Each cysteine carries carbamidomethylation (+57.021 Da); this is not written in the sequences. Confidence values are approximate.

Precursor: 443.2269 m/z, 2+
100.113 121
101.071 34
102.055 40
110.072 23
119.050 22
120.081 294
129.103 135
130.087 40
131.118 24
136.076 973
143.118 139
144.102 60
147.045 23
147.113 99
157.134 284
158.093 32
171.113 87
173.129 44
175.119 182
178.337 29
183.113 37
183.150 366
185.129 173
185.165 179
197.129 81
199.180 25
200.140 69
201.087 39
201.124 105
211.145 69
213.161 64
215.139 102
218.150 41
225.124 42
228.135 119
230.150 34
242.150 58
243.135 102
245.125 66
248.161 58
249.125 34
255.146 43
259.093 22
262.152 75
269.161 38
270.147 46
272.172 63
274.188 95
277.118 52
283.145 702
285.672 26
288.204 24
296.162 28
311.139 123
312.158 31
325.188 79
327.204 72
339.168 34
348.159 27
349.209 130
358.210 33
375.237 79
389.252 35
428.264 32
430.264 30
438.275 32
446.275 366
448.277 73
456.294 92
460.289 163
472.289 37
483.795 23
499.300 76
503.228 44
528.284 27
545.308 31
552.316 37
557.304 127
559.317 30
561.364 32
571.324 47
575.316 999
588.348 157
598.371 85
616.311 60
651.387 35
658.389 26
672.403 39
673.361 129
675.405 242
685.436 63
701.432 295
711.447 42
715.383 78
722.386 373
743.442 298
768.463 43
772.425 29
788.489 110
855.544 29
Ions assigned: y1 175.119, y2 262.152, y3 375.237, y4 446.275, y5 575.316, y6 722.386, b2 311.139, y1-NH3 158.093, y2-NH3 245.125, y3-NH3 358.210, y4-H2O 428.264, y5-H2O 557.304, a2 283.145, internal-AL-CO 157.134, internal-LS-CO 173.129, internal-LS-H2O 183.113, internal-AL 185.129, internal-EA 201.087, internal-LS 201.124, internal-FE-CO 249.125, internal-FE 277.118, internal-FEA 348.159, imm(E) 102.055, imm(F) 120.081, imm(Y) 136.076
Candidates:
- YFEALSR (prob. 0.99)
Modifications: none
Theoretical neutral mass: 884.4392 Da
Precursor error: +0.0 ppm
Intensity explained: 49%
Backbone bonds with an ion: 6 of 6
Precursor neutral mass: 884.439 Da
Cleavage: one end was not made by the enzyme

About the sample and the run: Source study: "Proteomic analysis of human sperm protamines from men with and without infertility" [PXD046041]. The sample material stems from Homo sapiens. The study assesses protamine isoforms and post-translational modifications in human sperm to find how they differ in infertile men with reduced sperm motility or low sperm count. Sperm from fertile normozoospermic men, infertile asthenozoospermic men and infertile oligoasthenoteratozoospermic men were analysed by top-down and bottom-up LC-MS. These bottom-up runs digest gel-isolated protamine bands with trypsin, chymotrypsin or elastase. The sample: material: sperm; extract: acid-extracted protamines, gel bands of protamine 1 and 2. The sample was digested using trypsin. Spectra were acquired on Orbitrap Fusion Lumos.